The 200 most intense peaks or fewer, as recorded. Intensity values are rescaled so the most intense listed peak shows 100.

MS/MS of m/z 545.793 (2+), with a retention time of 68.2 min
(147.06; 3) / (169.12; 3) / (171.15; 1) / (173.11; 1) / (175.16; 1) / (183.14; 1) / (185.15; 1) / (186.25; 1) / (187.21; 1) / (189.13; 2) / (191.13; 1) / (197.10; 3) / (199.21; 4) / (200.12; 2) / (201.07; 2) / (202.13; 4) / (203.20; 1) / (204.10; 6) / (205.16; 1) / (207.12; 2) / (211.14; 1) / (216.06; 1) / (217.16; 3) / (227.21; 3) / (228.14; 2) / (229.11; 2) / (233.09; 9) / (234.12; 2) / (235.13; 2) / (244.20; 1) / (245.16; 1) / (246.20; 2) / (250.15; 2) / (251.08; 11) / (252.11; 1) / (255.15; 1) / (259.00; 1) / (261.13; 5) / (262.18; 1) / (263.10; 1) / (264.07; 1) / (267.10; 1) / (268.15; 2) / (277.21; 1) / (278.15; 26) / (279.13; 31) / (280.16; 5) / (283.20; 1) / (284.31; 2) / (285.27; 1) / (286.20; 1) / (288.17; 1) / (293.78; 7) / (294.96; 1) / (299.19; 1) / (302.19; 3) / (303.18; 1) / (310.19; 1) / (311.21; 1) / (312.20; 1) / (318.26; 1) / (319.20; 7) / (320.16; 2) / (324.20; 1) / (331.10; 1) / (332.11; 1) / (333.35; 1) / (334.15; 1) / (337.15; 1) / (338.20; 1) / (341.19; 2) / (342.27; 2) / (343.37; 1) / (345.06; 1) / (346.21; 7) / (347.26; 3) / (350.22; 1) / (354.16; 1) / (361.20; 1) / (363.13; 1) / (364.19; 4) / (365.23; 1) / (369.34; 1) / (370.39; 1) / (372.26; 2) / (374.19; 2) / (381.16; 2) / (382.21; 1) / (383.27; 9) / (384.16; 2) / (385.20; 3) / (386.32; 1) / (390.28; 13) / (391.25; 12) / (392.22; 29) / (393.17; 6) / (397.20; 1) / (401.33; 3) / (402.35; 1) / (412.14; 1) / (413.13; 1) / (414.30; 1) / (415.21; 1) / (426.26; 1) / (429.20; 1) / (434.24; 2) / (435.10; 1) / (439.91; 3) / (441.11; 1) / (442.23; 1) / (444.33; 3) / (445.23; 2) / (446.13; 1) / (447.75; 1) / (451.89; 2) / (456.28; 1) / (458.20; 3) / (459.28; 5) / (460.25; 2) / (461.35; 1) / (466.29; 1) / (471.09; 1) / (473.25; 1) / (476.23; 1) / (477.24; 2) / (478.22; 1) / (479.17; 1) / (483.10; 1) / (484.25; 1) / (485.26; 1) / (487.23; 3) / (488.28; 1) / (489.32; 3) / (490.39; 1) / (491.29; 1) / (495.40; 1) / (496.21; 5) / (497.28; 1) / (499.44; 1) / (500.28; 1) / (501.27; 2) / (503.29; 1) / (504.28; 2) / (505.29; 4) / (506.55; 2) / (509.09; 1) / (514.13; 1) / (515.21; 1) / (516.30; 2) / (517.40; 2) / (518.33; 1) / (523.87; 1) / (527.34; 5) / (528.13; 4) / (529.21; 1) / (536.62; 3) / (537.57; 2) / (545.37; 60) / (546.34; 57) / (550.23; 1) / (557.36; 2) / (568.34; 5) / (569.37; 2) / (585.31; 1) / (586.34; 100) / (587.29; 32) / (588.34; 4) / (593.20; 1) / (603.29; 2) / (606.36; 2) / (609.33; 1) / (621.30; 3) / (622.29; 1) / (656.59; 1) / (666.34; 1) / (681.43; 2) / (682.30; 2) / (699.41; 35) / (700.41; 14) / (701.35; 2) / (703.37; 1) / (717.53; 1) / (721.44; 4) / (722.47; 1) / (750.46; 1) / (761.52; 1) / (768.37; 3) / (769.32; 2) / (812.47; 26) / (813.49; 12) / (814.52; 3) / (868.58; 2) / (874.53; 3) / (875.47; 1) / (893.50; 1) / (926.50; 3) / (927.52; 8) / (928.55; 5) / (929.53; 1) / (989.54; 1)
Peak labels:
- 147.06: y1
- 204.10: y2
- 319.20: y3
- 390.28: y4
- 489.32: y5
- 586.34: y6
- 699.41: y7
- 812.47: y8
- 279.13: b2
- 392.22: b3
- 505.29: b4
- 302.19: y3-NH3
- 568.34: y6-H2O
- 681.43: y7-H2O
- 261.13: b2-H2O
- 487.23: b4-H2O
- 926.50: b9-H2O
- 251.08: a2
- 364.19: a3
- 477.24: a4
- 393.17: b3 M+1
- 490.39: y5 M+1
- 569.37: y6-H2O M+1
- 587.29: y6 M+1
- 700.41: y7 M+1
- 813.49: y8 M+1
Assignment: YN[+0.9840]ILPVADGK (prob. 95%)
Elemental formula: C50H79N11O16; Monoisotopic mass: 1089.5706 Da; Explained intensity: 44%; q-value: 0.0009; Neutral mass: 1089.571 Da; Residues the ladder does not order: Y1-N2

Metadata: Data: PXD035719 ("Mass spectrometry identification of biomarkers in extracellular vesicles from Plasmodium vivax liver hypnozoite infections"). Experimental condition: material: plasma extracellular vesicles. The digestion used trypsin. The instrument was Orbitrap Fusion Lumos, and the fragmentation method was HCD. Fragment tolerance: 0.5 m/z.